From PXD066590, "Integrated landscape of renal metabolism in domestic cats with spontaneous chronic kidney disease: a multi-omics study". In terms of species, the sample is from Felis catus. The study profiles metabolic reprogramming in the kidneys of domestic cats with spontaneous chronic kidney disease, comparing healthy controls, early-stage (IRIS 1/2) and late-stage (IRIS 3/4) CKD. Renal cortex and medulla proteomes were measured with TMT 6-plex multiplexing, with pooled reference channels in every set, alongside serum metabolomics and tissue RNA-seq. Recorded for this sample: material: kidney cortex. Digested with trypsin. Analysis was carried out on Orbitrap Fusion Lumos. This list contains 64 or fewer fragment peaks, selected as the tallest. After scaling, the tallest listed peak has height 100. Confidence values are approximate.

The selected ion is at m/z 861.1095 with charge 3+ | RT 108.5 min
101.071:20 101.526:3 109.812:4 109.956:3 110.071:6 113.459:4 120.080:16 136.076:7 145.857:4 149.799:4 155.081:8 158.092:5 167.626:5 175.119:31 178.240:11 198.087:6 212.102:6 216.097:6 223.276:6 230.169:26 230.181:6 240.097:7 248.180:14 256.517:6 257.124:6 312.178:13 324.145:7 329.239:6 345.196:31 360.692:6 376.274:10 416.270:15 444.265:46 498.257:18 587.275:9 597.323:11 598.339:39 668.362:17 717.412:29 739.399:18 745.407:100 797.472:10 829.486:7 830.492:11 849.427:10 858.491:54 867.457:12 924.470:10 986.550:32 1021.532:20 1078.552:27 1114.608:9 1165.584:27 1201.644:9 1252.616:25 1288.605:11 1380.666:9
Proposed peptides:
#1 (tmt)-DVPGFLQQSQSSGPGQAAVWHR (prob. 99%)
PTMs: a TMT 6/10/11-plex tag on the N-terminus; Precursor mass error: +1.2 ppm; Share of listed intensity explained: 83%; Backbone bonds with an ion: 20 of 21; From protein: 26S proteasome non-ATPase regulatory subunit 13 (PSMD13, A0ABI7W4U7); Residues: 3-24; Neutral mass: 2580.307 Da
Identified fragments:
immonium Q 101.071
immonium H 110.071
immonium F 120.080
internal-PG 155.081
y1-NH3 158.092
y1 175.119
internal-QS-H2O 198.087
internal-GPG 212.102
internal-QS 216.097
intact tag 230.169
internal-QQ 257.124
y2 312.178
internal-WH 324.145
b1 345.196
a2 416.270
b2 444.265
y3 498.257
y4 597.323
b4 598.339
y5 668.362
a5 717.412
y6 739.399
b5 745.407
a6 830.492
b6 858.491
y7 867.457
y8 924.470
b7 986.550
y9 1021.532
y10 1078.552
b8 1114.608
y11 1165.584
b9 1201.644
y12 1252.616
y13 1380.666